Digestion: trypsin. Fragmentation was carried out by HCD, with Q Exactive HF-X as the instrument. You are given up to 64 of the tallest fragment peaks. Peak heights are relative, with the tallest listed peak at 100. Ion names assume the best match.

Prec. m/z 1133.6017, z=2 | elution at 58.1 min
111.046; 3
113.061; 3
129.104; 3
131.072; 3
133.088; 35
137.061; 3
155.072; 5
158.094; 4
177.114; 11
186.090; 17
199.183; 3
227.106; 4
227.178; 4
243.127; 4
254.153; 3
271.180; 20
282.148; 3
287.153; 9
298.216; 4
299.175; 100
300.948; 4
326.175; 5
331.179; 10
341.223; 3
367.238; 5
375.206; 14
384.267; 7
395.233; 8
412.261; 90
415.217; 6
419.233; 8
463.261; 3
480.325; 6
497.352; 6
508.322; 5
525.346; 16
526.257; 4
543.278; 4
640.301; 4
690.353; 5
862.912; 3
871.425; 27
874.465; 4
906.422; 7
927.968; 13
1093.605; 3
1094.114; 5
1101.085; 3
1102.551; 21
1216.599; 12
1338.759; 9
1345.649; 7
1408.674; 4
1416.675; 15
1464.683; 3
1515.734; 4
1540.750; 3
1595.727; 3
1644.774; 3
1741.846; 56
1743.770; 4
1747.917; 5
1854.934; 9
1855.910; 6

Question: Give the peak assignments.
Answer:
- y3, 415.22
- y4, 543.28
- y5, 690.35
- y7, 906.42
- y9, 1102.55
- y10, 1216.60
- y11, 1345.65
- y12, 1416.68
- y13, 1515.73
- y15, 1741.85
- y15++, 871.43
- y16, 1854.93
- y16++, 927.97
- b2, 186.09
- b3, 299.18
- b4, 412.26
- b5, 525.35
- y1-H2O, 129.10
- y4-NH3, 526.26
- y15-NH3++, 862.91
- b3-NH3, 282.15
- b4-NH3, 395.23
- b5-NH3, 508.32
- a2, 158.09
- a3, 271.18
- a4, 384.27
- a5, 497.35
- int(LI-CO), 199.18
- int(PE), 227.11
- int(LI), 227.18
- int(ALI), 298.22
- int(PEV), 326.18
- int(PEVAEN), 640.30

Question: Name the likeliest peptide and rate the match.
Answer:
1) NALILPEVAENPVSEFQHMK - 0.99